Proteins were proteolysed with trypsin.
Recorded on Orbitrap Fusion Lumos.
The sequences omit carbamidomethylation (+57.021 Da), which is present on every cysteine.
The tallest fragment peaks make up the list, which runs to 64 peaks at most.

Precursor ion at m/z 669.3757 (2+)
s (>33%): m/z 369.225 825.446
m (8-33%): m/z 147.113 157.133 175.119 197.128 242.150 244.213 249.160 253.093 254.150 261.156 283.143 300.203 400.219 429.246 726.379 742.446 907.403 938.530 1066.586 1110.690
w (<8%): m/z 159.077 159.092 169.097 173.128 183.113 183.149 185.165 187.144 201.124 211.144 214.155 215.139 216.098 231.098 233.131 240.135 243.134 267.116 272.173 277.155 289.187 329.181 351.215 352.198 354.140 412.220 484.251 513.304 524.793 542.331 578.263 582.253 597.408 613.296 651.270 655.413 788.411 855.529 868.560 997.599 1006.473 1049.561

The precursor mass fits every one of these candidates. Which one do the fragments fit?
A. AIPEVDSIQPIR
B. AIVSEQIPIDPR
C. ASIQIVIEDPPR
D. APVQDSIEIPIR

(C)
Matched b and y ions stand at 3 for A, 3 for B, 12 for C and 2 for D.

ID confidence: confident
Fragment matches:
159.077,b2
173.128,SI-CO internal
175.119,y1
183.113,SI-H2O internal
201.124,SI internal
214.155,IQ-CO internal
215.139,IE-CO internal
242.150,IQ internal
243.134,IE internal
254.150,b3-H2O
272.173,y2
329.181,SIQ internal
351.215,y3-H2O
352.198,y3-NH3
369.225,y3
400.219,b4
484.251,y4
513.304,b5
524.793,y9-H2O++
613.296,y5
726.379,y6
825.446,y7
938.530,y8
1049.561,b10-NH3
1066.586,b10